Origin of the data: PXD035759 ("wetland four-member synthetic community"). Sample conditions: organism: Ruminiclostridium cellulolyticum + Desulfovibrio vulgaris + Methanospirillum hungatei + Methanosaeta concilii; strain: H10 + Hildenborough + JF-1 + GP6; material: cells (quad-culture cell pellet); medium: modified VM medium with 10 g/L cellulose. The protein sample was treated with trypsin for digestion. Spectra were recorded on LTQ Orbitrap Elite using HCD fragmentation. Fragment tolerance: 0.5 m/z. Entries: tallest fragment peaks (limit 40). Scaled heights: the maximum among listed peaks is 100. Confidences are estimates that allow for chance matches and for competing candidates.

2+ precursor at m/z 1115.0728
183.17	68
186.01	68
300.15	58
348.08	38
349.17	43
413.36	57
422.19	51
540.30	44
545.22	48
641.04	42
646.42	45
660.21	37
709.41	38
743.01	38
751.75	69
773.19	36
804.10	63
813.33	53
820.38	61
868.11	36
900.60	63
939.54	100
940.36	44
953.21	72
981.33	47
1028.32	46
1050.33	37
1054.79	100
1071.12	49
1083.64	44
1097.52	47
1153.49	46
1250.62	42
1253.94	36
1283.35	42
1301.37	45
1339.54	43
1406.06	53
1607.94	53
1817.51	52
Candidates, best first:
- NANLPLPGLSVVDGELTYNDK (90%)
Mods: none | Formula: C98H157N25O34 | Error: -0.6 ppm | Explained intensity: 23% | Bond coverage: 7 of 20 | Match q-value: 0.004 | Species: Ruminiclostridium cellulolyticum | Stretches of unproven order: N1-A2, P5-L6, P7-L9, S10-V11, V12-D13, G14-K21
Annotation: 186.01: b(2), 300.15: b(3), 413.36: b(4), 804.10: y(15) 2+, 939.54: y(8), 940.36: y(8) iso1, 1153.49: y(10), 1339.54: y(12)